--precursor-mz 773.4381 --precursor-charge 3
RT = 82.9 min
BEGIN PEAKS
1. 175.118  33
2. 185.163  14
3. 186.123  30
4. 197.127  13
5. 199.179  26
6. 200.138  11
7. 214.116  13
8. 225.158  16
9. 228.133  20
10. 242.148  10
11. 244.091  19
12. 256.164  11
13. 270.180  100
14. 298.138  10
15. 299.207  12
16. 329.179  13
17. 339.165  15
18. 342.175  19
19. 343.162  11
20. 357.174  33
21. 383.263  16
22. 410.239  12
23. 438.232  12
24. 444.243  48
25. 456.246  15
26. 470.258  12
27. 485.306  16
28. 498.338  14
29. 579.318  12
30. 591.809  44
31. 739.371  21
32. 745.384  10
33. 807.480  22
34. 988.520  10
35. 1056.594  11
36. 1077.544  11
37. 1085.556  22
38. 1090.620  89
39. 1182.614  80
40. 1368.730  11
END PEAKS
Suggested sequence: GVLIVGDALIGKPPGSVGMLPAEK
Confidence: very likely, 90%
PTMs: none
Theoretical neutral mass: 2317.3079 Da
Mass error: -6.7 ppm
Cleavages seen: 7 of 23
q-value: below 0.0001
Organism: Nitrospira moscoviensis
Neutral mass: 2317.292 Da
Order not shown by the fragments: G1-L3, V5-K12, G15-V17, G18-L20, P21-K24
Assigned peaks: internal GK at 186.123, internal GDA at 244.091, b3 at 270.180, internal PAE at 298.138, internal IGK at 299.207, y3-H2O at 329.179, internal PPGS at 339.165, internal VGDA at 343.162, internal GDAL at 357.174, b4 at 383.263, internal PPGSV at 438.232, y4 at 444.243, y12++ at 591.809, y7 at 745.384, y10 at 988.520, y11 at 1085.556, y12 at 1182.614

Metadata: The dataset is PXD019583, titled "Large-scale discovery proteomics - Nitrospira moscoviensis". This sample is of Nitrospira moscoviensis origin. Experimental condition: run type: fraction series; strain: M-1; genome: NZ_CP011801.1; material: cells; medium: NOB mineral salts medium with nitrite; setting: membrane bioreactor, steady state; extract: soluble protein fraction, high pH reversed-phase fractionated; fraction: high pH fraction 6. enzyme=trypsin. The mass spectrometer used for acquisition was Q Exactive.